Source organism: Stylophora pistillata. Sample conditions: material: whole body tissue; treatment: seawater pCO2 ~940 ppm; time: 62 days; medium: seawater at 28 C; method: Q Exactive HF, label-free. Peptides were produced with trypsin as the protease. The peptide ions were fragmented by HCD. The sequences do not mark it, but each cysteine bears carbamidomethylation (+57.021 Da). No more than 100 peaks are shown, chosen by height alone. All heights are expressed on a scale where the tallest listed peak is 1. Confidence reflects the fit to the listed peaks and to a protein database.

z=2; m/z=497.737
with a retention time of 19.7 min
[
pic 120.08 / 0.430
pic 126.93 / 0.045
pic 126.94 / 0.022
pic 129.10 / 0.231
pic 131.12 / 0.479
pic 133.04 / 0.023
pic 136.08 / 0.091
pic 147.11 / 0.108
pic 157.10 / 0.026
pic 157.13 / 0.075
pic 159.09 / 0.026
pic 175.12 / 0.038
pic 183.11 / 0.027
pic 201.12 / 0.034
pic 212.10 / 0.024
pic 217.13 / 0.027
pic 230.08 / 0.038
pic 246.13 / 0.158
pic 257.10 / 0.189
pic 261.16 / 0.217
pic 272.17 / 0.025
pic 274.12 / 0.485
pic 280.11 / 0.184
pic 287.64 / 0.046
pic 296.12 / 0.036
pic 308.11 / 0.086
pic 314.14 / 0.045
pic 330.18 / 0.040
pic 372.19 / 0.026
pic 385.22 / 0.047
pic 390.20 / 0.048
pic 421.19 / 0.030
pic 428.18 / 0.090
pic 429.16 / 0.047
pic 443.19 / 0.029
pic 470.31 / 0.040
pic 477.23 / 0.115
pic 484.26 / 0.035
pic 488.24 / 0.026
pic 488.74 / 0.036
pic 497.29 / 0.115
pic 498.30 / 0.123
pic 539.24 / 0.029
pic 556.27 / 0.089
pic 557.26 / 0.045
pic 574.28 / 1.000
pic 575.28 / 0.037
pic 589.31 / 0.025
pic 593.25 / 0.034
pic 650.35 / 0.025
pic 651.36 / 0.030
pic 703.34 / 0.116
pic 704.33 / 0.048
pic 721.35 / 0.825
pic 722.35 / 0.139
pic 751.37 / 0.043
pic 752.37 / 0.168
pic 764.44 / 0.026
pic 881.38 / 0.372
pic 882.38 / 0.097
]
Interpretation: ICFPSENK - secure, 99%
Modified residues: only the fixed ones | Molecular formula: C43H67N11O14S | Theoretical neutral mass: 993.4590 Da | Share of listed intensity explained: 72% | Bond coverage: 7 of 7 | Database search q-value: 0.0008 | Protein: Protein usf (usf, A0A2B4SB03) | Species: Stylophora pistillata | Observed mass: 993.459 Da
Fragment ions:
  574.28 y5
  721.35 y6
  274.12 b2
  120.08 imm(F)
  881.38 y7
  129.10 y1-H2O
  261.16 y2
  280.11 CF-CO internal
  246.13 a2
  722.35 y6 isotope
  703.34 y6-H2O
  477.23 y4
  147.11 y1
  882.38 y7 isotope
  428.18 PSEN internal
  556.27 y5-H2O
  308.11 CF internal
  704.33 y6-NH3
  390.20 y3
  287.64 y5 2+
  557.26 y5-NH3
  314.14 PSE internal
  575.28 y5 isotope
  296.12 PSE-H2O internal
  488.74 p-H2O 2+
  421.19 b3
  372.19 y3-H2O
  133.04 imm(C(cam))